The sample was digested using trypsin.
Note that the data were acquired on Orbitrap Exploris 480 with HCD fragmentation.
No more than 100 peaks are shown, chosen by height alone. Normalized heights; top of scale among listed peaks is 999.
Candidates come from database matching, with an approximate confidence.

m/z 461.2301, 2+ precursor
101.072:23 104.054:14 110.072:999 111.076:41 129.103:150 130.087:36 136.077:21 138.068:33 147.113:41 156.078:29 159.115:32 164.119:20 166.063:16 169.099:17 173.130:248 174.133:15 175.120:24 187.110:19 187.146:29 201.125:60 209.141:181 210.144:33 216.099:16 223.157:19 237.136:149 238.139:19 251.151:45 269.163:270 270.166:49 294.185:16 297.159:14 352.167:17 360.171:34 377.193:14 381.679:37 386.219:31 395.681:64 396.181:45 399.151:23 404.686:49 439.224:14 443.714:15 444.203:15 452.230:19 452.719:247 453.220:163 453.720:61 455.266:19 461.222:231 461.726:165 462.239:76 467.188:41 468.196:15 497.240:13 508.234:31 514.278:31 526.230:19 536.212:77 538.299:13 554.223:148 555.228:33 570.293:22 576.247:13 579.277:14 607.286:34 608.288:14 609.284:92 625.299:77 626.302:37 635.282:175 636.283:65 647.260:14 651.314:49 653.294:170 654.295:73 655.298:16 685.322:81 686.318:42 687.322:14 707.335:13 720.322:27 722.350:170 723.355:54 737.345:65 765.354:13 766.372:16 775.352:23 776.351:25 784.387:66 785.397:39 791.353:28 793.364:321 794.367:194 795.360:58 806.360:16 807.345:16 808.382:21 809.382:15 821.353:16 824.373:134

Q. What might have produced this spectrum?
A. HVDDSVHL - very strong, 99%

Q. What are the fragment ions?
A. 269.16: y2 | 455.27: y4 | 570.29: y5 | 685.32: y6 | 784.39: y7 | 237.14: b2 | 352.17: b3 | 467.19: b4 | 554.22: b5 | 653.29: b6 | 395.68: b7++ | 251.15: y2-H2O | 766.37: y7-H2O | 536.21: b5-H2O | 635.28: b6-H2O | 209.14: a2 | 526.23: a5 | 625.30: a6 | 452.23: parent-H2O++ | 452.72: parent-NH3++ | 159.12: internal SV-CO | 169.10: internal SV-H2O | 187.11: internal SV | 110.07: imm(H) | 111.08: imm(H) 13C | 210.14: a2 13C | 238.14: b2 13C | 270.17: y2 13C | 396.18: b7++ 13C | 453.22: parent-NH3++ 13C | 453.72: parent-NH3++ 13C2 | 468.20: b4 13C | 555.23: b5 13C | 626.30: a6 13C | 636.28: b6-H2O 13C | 654.30: b6 13C | 655.30: b6 13C2 | 785.40: y7 13C

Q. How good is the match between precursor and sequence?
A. From the calculated m/z, 461.2249, an error of +11.3 ppm follows.